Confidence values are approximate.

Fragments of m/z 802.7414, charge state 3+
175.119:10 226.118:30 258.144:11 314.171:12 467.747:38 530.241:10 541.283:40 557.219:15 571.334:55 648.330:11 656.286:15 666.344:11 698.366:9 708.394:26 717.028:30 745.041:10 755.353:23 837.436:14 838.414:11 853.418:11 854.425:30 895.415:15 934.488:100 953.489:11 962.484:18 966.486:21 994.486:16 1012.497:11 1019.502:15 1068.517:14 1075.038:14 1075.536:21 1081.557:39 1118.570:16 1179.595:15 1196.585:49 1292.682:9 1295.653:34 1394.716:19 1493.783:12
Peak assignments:
y1 +R 175.119
y4 +PLW 571.334
y5 +H 708.394
y6 +E 837.436
y7 +P 934.488
y7^2+ 467.747
y8 +F 1081.557
y8^2+ 541.283
y9 +D 1196.585
y10 +V 1295.653
y10^2+ 648.330
y11 +V 1394.716
y12 +V 1493.783
y16^2+ 962.484
y18^2+ +PQ 1075.038
y18^3+ 717.028
b3 +VGT 258.144
b10 1012.497
b9-H2O 895.415
b10-H2O 994.486
internal-PQ 226.118
internal-DVV 314.171
internal-PQSED 557.219
internal-PQSEDV 656.286
y18^2+ 13C 1075.536
Leading candidate: VGTPQSEDVVVVDFPEHPLWR - 0.99
Mods: none; Theoretical neutral mass: 2405.2016 Da; Explained intensity: 75%; Bonds covered: 12 of 20; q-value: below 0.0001; Source protein: Prolyl endopeptidase (A0A7M7LLY6); Location: 292-312; Precursor neutral mass: 2405.202 Da; Stretches of unproven order: V1-T3, P4-Q5, S6-V9, P18-W20

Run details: Species of origin: Nasonia vitripennis. Proteins were digested with trypsin. Instrument | Q Exactive HF.